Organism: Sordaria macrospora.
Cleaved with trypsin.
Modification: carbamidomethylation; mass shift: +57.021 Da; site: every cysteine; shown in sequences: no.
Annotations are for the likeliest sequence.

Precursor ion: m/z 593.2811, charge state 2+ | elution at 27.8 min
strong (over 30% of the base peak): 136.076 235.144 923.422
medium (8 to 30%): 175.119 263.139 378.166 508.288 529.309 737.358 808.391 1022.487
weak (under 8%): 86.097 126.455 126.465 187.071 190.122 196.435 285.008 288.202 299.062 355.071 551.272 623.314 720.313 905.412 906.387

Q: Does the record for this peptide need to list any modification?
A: None.

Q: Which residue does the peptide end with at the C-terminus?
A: It is arginine (R).

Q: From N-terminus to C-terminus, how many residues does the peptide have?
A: The peptide is 10 residues long.

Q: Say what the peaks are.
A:
| m/z | ion |
|---|---|
| 175.119 | y(1) |
| 288.202 | y(2) |
| 508.288 | y(4) |
| 623.314 | y(5) |
| 737.358 | y(6) |
| 808.391 | y(7) |
| 923.422 | y(8) |
| 1022.487 | y(9) |
| 263.139 | b(2) |
| 378.166 | b(3) |
| 905.412 | y(8)-H2O |
| 906.387 | y(8)-NH3 |
| 235.144 | a(2) |
| 187.071 | internal DA |
| 86.097 | immonium L/I |
| 136.076 | immonium Y |

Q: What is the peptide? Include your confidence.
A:
1) YVDANDGYLR: very strong, 99%

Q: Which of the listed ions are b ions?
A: b2 and b3.

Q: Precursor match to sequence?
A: With a calculated m/z of 593.2804, the error comes to +1.2 ppm.